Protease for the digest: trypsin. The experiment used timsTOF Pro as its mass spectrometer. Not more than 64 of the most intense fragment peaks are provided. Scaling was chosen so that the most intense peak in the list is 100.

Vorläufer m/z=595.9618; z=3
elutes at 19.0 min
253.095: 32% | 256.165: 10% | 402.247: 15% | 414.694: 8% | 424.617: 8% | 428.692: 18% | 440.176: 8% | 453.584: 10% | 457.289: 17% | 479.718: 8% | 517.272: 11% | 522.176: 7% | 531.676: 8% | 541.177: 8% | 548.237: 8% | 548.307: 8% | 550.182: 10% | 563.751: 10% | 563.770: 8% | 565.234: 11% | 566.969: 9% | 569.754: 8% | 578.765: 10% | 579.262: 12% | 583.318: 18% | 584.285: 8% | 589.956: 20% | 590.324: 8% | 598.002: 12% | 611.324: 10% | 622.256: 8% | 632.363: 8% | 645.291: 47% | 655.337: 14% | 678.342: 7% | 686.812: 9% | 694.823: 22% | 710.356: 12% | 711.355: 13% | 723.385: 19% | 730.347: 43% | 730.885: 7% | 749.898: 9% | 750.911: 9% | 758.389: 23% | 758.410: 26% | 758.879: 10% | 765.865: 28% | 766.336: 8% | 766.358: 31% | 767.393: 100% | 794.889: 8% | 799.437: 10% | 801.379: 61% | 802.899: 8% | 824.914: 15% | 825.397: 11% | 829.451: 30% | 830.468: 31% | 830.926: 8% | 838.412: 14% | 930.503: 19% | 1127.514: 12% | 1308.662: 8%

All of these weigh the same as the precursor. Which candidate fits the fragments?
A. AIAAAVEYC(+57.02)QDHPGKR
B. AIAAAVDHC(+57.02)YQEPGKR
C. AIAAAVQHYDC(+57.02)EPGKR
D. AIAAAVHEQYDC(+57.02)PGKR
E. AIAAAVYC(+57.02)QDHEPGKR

E, peptide AIAAAVYC(+57.02)QDHEPGKR. Series b and y, matched ions: 7 for A, 7 for B, 7 for C, 7 for D and 10 for E.

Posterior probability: 0.99
Annotated peaks:
- 801.379: y14++
- 645.291: y10++
- 730.347: y12++
- 765.865: y13++
- 694.823: y11++
- 589.956: precursor-H2O+++
- 723.385: y6+
- 457.289: y4+
- 838.412: y7+
- 563.751: y9++
- 256.165: b3+